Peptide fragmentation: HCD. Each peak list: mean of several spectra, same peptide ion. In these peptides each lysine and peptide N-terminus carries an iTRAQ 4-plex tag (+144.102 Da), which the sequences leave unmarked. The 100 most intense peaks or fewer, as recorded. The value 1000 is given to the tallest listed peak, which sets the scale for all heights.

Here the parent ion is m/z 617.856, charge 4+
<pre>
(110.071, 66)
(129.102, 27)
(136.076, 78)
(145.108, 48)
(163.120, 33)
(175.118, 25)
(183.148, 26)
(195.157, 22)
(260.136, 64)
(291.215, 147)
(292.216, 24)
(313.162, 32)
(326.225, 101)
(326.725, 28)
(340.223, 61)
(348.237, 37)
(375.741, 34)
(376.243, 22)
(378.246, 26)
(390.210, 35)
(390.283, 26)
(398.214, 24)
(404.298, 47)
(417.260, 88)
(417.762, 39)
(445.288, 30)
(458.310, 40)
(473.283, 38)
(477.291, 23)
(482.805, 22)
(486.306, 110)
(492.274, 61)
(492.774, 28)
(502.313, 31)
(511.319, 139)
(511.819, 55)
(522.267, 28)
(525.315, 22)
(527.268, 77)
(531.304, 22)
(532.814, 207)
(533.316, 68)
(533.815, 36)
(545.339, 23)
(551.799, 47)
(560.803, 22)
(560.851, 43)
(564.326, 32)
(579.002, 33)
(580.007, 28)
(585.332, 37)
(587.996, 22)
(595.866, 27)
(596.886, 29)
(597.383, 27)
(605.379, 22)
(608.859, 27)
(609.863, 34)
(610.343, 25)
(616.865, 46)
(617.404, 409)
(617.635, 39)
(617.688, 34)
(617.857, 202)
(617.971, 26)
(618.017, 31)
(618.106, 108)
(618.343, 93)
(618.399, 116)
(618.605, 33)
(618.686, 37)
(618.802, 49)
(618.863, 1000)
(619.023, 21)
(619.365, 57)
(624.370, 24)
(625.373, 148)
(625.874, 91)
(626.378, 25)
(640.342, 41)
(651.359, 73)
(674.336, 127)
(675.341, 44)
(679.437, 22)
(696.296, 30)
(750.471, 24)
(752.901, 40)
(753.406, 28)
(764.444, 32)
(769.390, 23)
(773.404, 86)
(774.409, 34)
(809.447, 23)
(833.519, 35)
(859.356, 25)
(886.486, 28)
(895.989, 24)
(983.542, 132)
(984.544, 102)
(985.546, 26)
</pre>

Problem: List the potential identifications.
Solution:
1) KYVATLGVEVHPLVFHTNR: 99%

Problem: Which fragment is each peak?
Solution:
- imm. H, 110.071
- imm. Y, 136.076
- tag ion, 145.108
- y1, 175.118
- b3^2+, 340.223
- b4^2+, 375.741
- b4^2+ 13C, 376.243
- y3, 390.210
- b5-H2O^2+, 417.260
- b5-H2O^2+ 13C, 417.762
- b6^2+, 482.805
- y8^2+, 492.274
- y8^2+ 13C, 492.774
- b7-H2O^2+, 502.313
- b7^2+, 511.319
- b7^2+ 13C, 511.819
- y4, 527.268
- y9-H2O^2+, 551.799
- y9^2+, 560.803
- b8^2+, 560.851
- y10^2+, 610.343
- p^4+, 617.857
- p^4+ 13C, 618.106
- b9^2+, 625.373
- b9^2+ 13C, 625.874
- b9^2+ 13C2, 626.378
- y5, 674.336
- y5 13C, 675.341
- b3, 679.437
- b4, 750.471
- y13^2+, 752.901
- y13^2+ 13C, 753.406
- y6, 773.404
- y6 13C, 774.409
- y14^2+, 809.447
- b5-H2O, 833.519
- y7, 886.486
- y8, 983.542
- y8 13C, 984.544
- y8 13C2, 985.546

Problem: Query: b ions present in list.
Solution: b3, b4, b6, b7, b8 and b9.